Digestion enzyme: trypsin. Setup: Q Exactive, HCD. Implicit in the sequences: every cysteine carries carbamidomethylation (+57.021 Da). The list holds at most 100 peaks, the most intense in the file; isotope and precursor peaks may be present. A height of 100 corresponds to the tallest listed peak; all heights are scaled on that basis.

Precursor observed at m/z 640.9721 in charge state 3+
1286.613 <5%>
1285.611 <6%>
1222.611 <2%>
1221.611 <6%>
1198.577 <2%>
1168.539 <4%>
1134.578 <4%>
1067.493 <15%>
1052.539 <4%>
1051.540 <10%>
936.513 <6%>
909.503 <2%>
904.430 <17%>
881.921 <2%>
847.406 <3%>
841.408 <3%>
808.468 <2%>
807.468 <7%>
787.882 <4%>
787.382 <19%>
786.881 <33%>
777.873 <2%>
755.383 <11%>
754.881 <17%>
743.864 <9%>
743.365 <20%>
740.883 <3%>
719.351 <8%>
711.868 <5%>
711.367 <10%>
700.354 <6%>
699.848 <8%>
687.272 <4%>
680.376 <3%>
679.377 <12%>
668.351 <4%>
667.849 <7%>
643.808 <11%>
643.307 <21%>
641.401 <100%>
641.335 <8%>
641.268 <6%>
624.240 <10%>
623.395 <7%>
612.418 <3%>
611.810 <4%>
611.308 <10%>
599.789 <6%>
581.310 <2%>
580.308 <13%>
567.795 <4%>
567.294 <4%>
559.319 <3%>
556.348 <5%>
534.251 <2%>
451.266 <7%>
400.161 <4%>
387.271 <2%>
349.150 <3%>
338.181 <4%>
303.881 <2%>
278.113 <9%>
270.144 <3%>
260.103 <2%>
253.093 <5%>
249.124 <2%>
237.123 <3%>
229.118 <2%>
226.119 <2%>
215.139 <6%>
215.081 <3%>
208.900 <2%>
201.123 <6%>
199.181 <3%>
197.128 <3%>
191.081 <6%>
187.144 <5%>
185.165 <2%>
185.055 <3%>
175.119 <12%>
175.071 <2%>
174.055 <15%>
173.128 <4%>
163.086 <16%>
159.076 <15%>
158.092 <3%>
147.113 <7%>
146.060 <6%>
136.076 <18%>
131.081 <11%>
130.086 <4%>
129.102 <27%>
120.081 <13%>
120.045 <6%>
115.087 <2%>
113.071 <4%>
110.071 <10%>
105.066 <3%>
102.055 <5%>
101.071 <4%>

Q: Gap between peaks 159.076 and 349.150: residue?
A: The residue mass of tryptophan (W) with oxidation to kynurenine is 190.074, which matches the gap of 190.074.

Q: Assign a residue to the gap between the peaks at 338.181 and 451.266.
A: The difference is 113.085, which corresponds to leucine or isoleucine (L/I), residue mass 113.084.

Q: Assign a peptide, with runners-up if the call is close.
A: ASW(+3.99)SSLSM(+15.99)DEKVELYR
Est. probability: 90%

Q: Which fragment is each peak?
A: {"102.06": "E immonium", "131.08": "a2", "136.08": "Y immonium", "158.09": "y1-NH3", "159.08": "b2", "175.12": "y1", "338.18": "y2", "349.15": "b3", "451.27": "y3", "567.80": "y9-CH4SO 2+", "580.31": "y4", "581.31": "y4 13C", "599.79": "y9 2+", "611.31": "y10-CH4SO 2+", "611.81": "y10-CH4SO 2+ 13C", "643.31": "y10 2+", "643.81": "y10 2+ 13C", "667.85": "y11-CH4SO 2+", "668.35": "y11-CH4SO 2+ 13C", "679.38": "y5", "680.38": "y5 13C", "699.85": "y11 2+", "700.35": "y11 2+ 13C", "711.37": "y12-CH4SO 2+", "711.87": "y12-CH4SO 2+ 13C", "743.37": "y12 2+", "743.86": "y12 2+ 13C", "754.88": "y13-CH4SO 2+", "755.38": "y13-CH4SO 2+ 13C", "777.87": "y13-H2O 2+", "786.88": "y13 2+", "787.38": "y13 2+ 13C", "787.88": "y13 2+ 13C2", "807.47": "y6", "808.47": "y6 13C", "881.92": "y14 2+", "936.51": "y7", "1051.54": "y8", "1052.54": "y8 13C", "1134.58": "y9-CH4SO", "1198.58": "y9", "1221.61": "y10-CH4SO", "1222.61": "y10-CH4SO 13C", "1285.61": "y10", "1286.61": "y10 13C"}

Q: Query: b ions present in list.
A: b2 and b3.